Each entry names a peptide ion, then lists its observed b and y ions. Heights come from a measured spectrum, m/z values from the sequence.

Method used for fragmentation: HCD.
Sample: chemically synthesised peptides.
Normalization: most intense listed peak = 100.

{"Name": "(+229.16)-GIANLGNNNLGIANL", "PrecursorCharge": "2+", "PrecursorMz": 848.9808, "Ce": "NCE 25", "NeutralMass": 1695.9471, "mz_values": [246.1448,317.1819,400.2757,430.2660,471.3128,487.2875,585.3558,600.3715,698.4398,714.4145,755.4613,869.5042,983.5472,1097.5901,1112.6058,1210.6742,1267.6956,1380.7797,1451.8168], "intensity_values": [65,59,21,10,31,21,45,17,69,3,28,38,34,65,3,100,79,65,28], "annotation": ["y2","y3","b2","y4","b3","y5","b4","y6","b5","y7","b6","b7","b8","b9","y11","b10","b11","b12","b13"]}

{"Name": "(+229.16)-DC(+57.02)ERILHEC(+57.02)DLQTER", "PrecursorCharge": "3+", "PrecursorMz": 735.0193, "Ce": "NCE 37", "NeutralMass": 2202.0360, "mz_values": [175.1190,345.1971,395.6894,405.2092,505.2278,533.2678,577.3029,594.2591,634.2704,641.8242,646.3519,761.3788,779.3530,785.3937,835.8950,899.9243,921.4095,929.9304,1014.9695,1050.4520,1187.5110,1300.5950,1413.6791], "intensity_values": [41,11,11,7,4,4,11,11,11,15,59,7,100,7,26,26,30,30,22,33,22,7,7], "annotation": ["y1","b1","b4 2+","y3","b2","y4","b7 2+","y9 2+","b3","b8 2+","y5","y6","b10 2+","y12 2+","b11 2+","b12 2+","y7","y14 2+","b14 2+","y8","y9","y10","y11"]}

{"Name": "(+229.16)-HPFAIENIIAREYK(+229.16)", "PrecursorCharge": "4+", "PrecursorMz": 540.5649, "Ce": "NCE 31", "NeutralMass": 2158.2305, "mz_values": [306.1788,341.6974,367.2291,376.2757,398.2394,448.2636,462.7607,504.8056,519.7822,540.9735,561.3477,598.3435,611.3503,618.3691,682.3874,682.8904,739.4324,774.9510,848.4852], "intensity_values": [31,62,69,15,8,15,15,38,8,8,23,15,8,69,38,100,46,77,15], "annotation": ["b3 2+","b4 2+","b1","y1","b5 2+","y5 2+","b6 2+","y6 2+","b7 2+","b12 3+","y7 2+","y13 3+","b3","y8 2+","b4","y9 2+","y10 2+","y11 2+","y12 2+"]}

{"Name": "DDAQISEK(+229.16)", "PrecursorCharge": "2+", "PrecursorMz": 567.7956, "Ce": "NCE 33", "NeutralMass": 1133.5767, "mz_values": [231.0612,302.0983,376.2757,430.1569,505.3183,543.2409,592.3503,705.4344,833.4930], "intensity_values": [23,24,22,26,23,6,100,44,5], "annotation": ["b2","b3","y1","b4","y2","b5","y3","y4","y5"]}

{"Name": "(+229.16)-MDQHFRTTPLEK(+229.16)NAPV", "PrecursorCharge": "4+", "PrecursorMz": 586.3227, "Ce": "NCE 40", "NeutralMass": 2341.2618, "mz_values": [118.0863,215.1390,286.1761,361.2107,371.1812,382.5290,416.2115,444.7154,448.5624,476.2376,486.2571,500.3055,522.7660,529.2713,573.2898,604.2962,623.8137,648.3573,686.3716,710.0507,727.9301,728.8821,741.3551,757.4769,793.4034,886.5195,888.4235,972.0323], "intensity_values": [1,100,3,4,6,2,6,2,2,37,1,1,6,1,2,10,16,22,54,6,1,7,4,2,8,1,1,5], "annotation": ["y1","y2","y3","b1","b4 2+","b7 3+","b8 3+","b5 2+","b9 3+","b2","b10 3+","y7 2+","b6 2+","b11 3+","b7 2+","b3","b8 2+","b12 3+","b13 3+","b14 3+","y11 2+","b10 2+","b4","y5","b11 2+","y6","b5","b12 2+"]}

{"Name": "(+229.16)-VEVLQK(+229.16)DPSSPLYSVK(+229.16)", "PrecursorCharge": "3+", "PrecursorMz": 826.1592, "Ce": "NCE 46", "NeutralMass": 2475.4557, "mz_values": [329.2386,376.2757,458.2812,475.3441,557.3496,562.3762,578.3787,635.8922,670.4337,725.4395,727.9346,771.4506,798.4922,838.5236,876.5190,935.5764,1022.6083,1109.6404,1206.6931,1270.7771], "intensity_values": [38,52,100,18,50,28,5,34,27,16,2,2,14,3,1,10,2,1,5,3], "annotation": ["b1","y1","b2","y2","b3","y3","b6 2+","b7 2+","b4","y4","b9 2+","b10 2+","b5","y5","b12 2+","y6","y7","y8","y9","b7"]}

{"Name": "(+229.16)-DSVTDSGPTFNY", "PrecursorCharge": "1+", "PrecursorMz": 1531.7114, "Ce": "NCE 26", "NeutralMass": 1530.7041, "mz_values": [345.1971,432.2292,531.2976,632.3453,641.2930,698.3144,747.3722,785.3464,834.4042,891.4257,988.4785,1001.4211,1089.5261,1187.5215,1236.5946,1350.6375], "intensity_values": [8,5,15,17,7,3,100,3,36,38,4,5,22,4,42,50], "annotation": ["b1","b2","b3","b4","y5","y6","b5","y7","b6","b7","b8","y9","b9","y11","b10","b11"]}

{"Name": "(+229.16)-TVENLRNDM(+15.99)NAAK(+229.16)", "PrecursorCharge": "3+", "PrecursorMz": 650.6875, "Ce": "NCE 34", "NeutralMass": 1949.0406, "mz_values": [331.2179,376.2757,447.3128,471.7821,518.3500,559.3289,586.3171,632.3929,673.3718,779.4283], "intensity_values": [10,20,30,10,20,20,100,20,20,10], "annotation": ["b1","y1","y2","b6 2+","y3","b3","b8 2+","y4","b4","y5"]}

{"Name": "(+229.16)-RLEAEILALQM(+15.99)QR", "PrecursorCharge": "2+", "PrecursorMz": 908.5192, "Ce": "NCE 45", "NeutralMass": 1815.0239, "mz_values": [175.1190,303.1775,386.2713,471.2845,499.3554,527.8265,563.3451,619.8871,628.3979,699.4351,821.4634,828.4777,941.5618,1054.6458,1125.6830,1238.7670], "intensity_values": [98,42,55,62,8,89,58,6,38,12,2,100,45,48,67,20], "annotation": ["y1","y2","b1","b6 2+","b2","b7 2+","b8 2+","b9 2+","b3","b4","b12 2+","b5","b6","b7","b8","b9"]}

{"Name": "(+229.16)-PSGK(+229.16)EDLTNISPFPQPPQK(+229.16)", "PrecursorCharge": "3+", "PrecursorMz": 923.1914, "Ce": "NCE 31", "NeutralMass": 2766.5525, "mz_values": [301.1972,349.7236,376.2757,462.2792,479.2921,504.3343,535.8134,536.8056,584.3398,593.3476,601.3871,627.8558,643.8715,698.4398,700.8929,757.4349,791.9432,800.9510,828.5344,849.4774,923.0115,957.5770,971.5380,1035.5673,1070.6196,1072.6039,1167.6724,1185.6880,1196.6493,1254.7043,1286.7356,1367.7885,1400.7786,1481.8314,1513.8627,1582.8790,1600.8947,1695.9631,1845.0159], "intensity_values": [4,50,12,26,2,4,3,26,15,4,13,6,7,100,37,42,22,79,1,7,84,2,3,25,9,5,29,3,2,15,3,2,6,2,10,5,16,2,5], "annotation": ["y3 2+","y4 2+","y1","y6 2+","b5 2+","y2","y7 2+","b6 2+","y8 2+","b7 2+","y3","y9 2+","b8 2+","y4","b9 2+","b10 2+","y12 2+","b11 2+","b4","b12 2+","b13 2+","b5","b14 2+","b15 2+","y7","b6","y8","b7","b18 2+","y9","b8","y10","b9","y11","b10","y12","b11","y13","b13"]}

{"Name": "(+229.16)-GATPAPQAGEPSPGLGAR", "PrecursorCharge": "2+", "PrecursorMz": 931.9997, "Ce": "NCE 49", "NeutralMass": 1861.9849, "mz_values": [175.1190,246.1561,287.1917,303.1775,358.2288,416.2616,459.2765,473.2831,556.3292,570.3358,627.3663,657.3679,754.4206,852.4777,940.4847,1011.5218,1109.5789,1139.5803,1236.6332,1404.7230], "intensity_values": [37,6,93,7,100,6,59,4,4,22,32,4,35,3,4,4,1,2,3,2], "annotation": ["y1","y2","b1","y3","b2","y4","b3","y5","b4","y6","b5","y7","y8","b7","y10","y11","b10","y12","y13","y15"]}

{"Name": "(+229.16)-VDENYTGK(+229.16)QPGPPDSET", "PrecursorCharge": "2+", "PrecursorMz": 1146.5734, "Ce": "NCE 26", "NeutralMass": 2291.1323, "mz_values": [329.2386,444.2656,548.2198,573.3082,645.2726,683.3744,687.3511,702.2941,747.4036,795.9301,799.3469,824.4408,850.4144,872.9672,927.4054,951.4621,979.0070,1008.4836,1022.5230,1087.0443,1284.6633,1341.6848,1365.7415,1442.7324,1493.8000,1605.7958,1647.8743], "intensity_values": [14,34,2,12,39,3,5,4,21,4,100,21,9,9,11,11,93,3,9,40,3,7,10,3,30,2,5], "annotation": ["b1","b2","y5","b3","y6","b8 2+","b4","y7","b9 2+","b10 2+","y8","b11 2+","b5","b12 2+","y9","b6","b14 2+","b7","b15 2+","b16 2+","y10","y11","b8","y12","b9","y13","b11"]}

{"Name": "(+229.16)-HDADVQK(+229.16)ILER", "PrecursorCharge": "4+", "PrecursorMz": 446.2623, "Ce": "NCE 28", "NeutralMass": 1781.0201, "mz_values": [175.1190,184.1182,241.6317,265.6685,277.1502,304.1616,334.6637,367.2291,372.2430,384.1979,417.2456,418.2399,444.2974,448.2272,455.9345,482.2561,508.3267,530.3297,553.2932,557.8609,615.3744,626.8561,650.8929,668.3201,708.4064,767.3885], "intensity_values": [9,10,48,1,29,5,88,15,2,10,17,24,64,7,2,14,100,17,6,39,49,7,11,34,3,6], "annotation": ["y1","b1 2+","b2 2+","y4 2+","b3 2+","y2","b4 2+","b1","y7 3+","b5 2+","y3","b7 3+","y5 2+","b6 2+","b8 3+","b2","y6 2+","y4","b3","y7 2+","y8 2+","b7 2+","y9 2+","b4","y10 2+","b5"]}